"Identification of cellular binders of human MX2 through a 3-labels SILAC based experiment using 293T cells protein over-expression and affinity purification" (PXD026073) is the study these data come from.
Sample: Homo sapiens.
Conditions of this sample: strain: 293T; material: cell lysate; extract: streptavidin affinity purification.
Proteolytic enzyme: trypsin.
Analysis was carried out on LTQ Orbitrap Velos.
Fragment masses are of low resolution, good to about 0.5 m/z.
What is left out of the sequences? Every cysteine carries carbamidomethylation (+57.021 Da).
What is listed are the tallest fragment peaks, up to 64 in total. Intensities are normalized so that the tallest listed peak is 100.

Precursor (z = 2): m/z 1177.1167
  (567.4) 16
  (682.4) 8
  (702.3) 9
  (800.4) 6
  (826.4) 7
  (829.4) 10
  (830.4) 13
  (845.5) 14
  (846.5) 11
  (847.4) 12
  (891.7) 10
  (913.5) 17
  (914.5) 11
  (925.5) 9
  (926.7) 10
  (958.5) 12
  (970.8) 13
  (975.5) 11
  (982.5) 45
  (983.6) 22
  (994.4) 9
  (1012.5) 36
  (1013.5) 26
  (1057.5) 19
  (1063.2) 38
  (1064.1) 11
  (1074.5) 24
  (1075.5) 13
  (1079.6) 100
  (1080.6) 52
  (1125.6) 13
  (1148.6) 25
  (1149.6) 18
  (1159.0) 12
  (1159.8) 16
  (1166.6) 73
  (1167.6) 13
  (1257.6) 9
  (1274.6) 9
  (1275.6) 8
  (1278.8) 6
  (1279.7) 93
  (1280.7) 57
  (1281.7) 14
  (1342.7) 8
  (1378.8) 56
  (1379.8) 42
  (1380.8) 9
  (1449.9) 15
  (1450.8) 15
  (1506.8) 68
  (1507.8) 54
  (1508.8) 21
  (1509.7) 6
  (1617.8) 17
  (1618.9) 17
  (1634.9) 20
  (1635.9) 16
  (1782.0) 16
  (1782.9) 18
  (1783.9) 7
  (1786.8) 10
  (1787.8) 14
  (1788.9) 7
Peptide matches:
1. LDNASAFQGAVISPHYDSLLVK(+8) (99%)
Calculated monoisotopic mass: 2352.2205 Da
Explained intensity: 81%
Precursor neutral mass: 2352.219 Da
Assigned peaks:
* 567.4 = y5
* 682.4 = y6
* 845.5 = y7
* 982.5 = y8
* 1079.6 = y9
* 1166.6 = y10
* 1279.7 = y11
* 1378.8 = y12
* 1449.9 = y13
* 1506.8 = y14
* 1634.9 = y15
* 1782.0 = y16
* 891.7 = y16 2+
* 970.8 = y18 2+
* 1063.2 = y20 2+
* 847.4 = b8
* 975.5 = b10
* 1074.5 = b11
* 1274.6 = b13
* 1508.8 = b15
* 1786.8 = b17
* 1148.6 = y10-H2O
* 1617.8 = y15-NH3
* 702.3 = b7-NH3
* 829.4 = b8-H2O
* 830.4 = b8-NH3
* 958.5 = b10-NH3
* 1057.5 = b11-NH3
* 1257.6 = b13-NH3
* 983.6 = y8 isotope
* 1075.5 = b11 isotope
* 1080.6 = y9 isotope
* 1167.6 = y10 isotope
* 1275.6 = b13 isotope
* 1280.7 = y11 isotope
* 1379.8 = y12 isotope
* 1450.8 = y13 isotope
* 1507.8 = y14 isotope
* 1509.7 = b15 isotope
* 1618.9 = y15-NH3 isotope
* 1635.9 = y15 isotope
* 1782.9 = y16 isotope
* 1787.8 = b17 isotope